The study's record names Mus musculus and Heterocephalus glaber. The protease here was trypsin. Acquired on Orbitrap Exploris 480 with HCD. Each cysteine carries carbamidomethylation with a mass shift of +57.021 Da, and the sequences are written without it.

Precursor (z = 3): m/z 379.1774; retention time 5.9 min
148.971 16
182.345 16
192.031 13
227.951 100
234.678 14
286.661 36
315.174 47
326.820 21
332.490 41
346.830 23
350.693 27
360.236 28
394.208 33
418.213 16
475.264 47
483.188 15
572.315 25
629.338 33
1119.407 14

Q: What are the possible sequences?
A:
* NM(ox)SSAGPDGRK, probability 0.99

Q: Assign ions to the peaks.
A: y5^2+ 286.661, y6^2+ 315.174, y7^2+ 350.693, y3 360.236, y8^2+ 394.208, y4 475.264, y5 572.315, y6 629.338